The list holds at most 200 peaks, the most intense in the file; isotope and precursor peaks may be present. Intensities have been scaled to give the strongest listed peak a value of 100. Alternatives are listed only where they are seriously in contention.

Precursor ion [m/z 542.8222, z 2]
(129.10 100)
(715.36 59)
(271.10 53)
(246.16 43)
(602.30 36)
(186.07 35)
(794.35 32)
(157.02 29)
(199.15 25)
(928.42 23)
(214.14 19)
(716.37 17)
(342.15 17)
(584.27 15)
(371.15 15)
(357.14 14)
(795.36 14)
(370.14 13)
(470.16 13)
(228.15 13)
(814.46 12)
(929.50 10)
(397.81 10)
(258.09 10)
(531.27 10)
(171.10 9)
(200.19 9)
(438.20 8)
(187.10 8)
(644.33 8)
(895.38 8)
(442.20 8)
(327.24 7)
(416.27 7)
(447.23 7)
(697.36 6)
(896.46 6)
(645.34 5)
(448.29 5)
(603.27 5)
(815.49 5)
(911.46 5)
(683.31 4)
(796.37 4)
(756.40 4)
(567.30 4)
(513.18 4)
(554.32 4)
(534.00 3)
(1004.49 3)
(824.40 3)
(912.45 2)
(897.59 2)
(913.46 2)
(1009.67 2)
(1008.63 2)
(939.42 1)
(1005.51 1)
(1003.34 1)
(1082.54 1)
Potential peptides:
  GVNVLADAVKV | confident
Modifications: none | Formula: C48H85N13O15 | Bond coverage: 7 of 10 | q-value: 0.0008 | Precursor neutral mass: 1083.630 Da
Annotated peaks:
- a2, 129.10
- b2, 157.02
- y2-H2O, 228.15
- y2, 246.16
- b3, 271.10
- y3-H2O, 327.24
- a4, 342.15
- b4, 370.14
- y4, 416.27
- y5-H2O, 513.18
- y5, 531.27
- prec-H2O++, 534.00
- b6, 554.32
- y6-H2O, 584.27
- y6, 602.30
- y6 13C, 603.27
- y7-H2O, 697.36
- y7, 715.36
- y7 13C, 716.37
- y8, 814.46
- y8 13C, 815.49
- y9-NH3, 911.46
- y9-NH3 13C, 912.45
- y9, 928.42
- y9 13C, 929.50

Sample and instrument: Protease: trypsin. Tandem mass spectra were obtained on Orbitrap Fusion by means of HCD fragmentation. Fragments were measured at unit resolution, so match them within 0.5 m/z.